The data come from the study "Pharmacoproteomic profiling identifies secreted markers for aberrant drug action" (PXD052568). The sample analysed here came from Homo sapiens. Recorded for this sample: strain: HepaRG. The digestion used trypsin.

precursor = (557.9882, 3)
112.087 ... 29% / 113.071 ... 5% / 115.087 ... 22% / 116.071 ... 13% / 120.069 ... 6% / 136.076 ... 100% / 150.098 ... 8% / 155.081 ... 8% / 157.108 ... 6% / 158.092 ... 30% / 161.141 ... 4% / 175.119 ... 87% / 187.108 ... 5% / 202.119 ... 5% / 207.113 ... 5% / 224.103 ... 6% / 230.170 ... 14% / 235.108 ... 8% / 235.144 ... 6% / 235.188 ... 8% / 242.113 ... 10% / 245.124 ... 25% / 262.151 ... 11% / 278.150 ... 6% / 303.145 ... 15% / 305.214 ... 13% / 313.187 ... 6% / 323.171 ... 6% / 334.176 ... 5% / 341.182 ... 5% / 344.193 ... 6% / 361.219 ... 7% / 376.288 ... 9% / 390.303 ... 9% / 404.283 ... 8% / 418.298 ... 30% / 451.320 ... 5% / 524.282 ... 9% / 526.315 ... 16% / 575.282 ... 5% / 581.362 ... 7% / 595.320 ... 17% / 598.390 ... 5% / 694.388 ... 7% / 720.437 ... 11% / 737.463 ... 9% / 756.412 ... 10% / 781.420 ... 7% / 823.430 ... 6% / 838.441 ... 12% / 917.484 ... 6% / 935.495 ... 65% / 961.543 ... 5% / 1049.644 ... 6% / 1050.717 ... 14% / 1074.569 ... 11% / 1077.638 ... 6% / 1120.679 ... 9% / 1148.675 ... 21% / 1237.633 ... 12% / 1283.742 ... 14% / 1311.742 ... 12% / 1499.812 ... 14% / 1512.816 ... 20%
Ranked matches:
1. (+304.21)-LYRPGSVAYVSR | 0.99
Mods: a TMTpro tag on the N-terminus; Mass error: -0.1 ppm; Protein match: ATP-citrate synthase (ACLY, P53396); Position in protein: 651-662; Neutral mass: 1670.943 Da; Stretches of unproven order: none
Labelled peaks:
112.087	immonium R-NH3
136.076	immonium Y
155.081	internal-PG
157.108	y1-H2O
158.092	y1-NH3
175.119	y1
187.108	internal-SV
207.113	internal-AY-CO
224.103	internal-PGS-H2O
235.108	internal-AY
242.113	internal-PGS
245.124	y2-NH3
262.151	y2
305.214	whole tag
334.176	internal-VAY
341.182	internal-PGSV
344.193	y3-NH3
361.219	y3
390.303	a1
418.298	b1
524.282	y4
575.282	internal-PGSVAY
581.362	b2
595.320	y5
694.388	y6
720.437	b3-NH3
737.463	b3
781.420	y7
838.441	y8
917.484	y9-H2O
935.495	y9
961.543	b6-NH3
1049.644	a7
1074.569	y10-NH3
1077.638	b7
1120.679	a8
1148.675	b8
1237.633	y11-NH3
1283.742	a9
1311.742	b9